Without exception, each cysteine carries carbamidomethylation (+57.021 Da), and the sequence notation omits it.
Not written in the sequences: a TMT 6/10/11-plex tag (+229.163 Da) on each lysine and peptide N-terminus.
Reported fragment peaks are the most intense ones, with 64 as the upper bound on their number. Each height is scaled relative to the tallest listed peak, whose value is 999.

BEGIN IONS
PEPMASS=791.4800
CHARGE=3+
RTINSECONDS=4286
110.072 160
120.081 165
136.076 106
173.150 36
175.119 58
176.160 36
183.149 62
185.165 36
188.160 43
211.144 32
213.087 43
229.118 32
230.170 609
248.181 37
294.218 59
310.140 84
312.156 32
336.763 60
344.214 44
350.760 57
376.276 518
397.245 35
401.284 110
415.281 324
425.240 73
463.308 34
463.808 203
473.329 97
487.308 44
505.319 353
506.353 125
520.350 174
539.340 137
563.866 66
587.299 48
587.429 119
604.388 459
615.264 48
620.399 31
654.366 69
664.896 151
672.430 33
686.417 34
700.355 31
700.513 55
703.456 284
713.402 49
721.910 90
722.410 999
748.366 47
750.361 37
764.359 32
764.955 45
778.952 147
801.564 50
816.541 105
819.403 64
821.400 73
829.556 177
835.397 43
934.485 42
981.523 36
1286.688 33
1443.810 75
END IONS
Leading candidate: KLEPISSDDLLVVEK (firm, 99%)
Chemical formula: C99[13C]12H189N20[15N]3O32
Matched intensity: 69%
Bond coverage: 13 of 14
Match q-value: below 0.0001
Protein: Myoferlin (Myof, Q69ZN7)
Protein positions: 540-554
Species: Mus musculus
Precursor neutral mass: 2371.418 Da
Identified fragments:
722.41,b9²⁺
230.17,whole tag
376.28,y1
604.39,y3
505.32,y2
415.28,b3²⁺
703.46,y4
463.81,b4²⁺
829.56,b3
520.35,b5²⁺
664.90,b8²⁺
778.95,b10²⁺
587.43,b1
816.54,y5
1443.81,b9
563.87,b6²⁺
183.15,internal PI-CO
294.22,b1²⁺
350.76,b2²⁺
700.51,b2
801.56,a3
713.40,b9-H2O²⁺
615.26,internal PISSDD
487.31,y2-H2O
211.14,internal PI
229.12,internal DL

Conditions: The material is from Mus musculus. Conditions of this sample: material: skeletal muscle. Digested with trypsin. The experiment used Q Exactive HF as its mass spectrometer.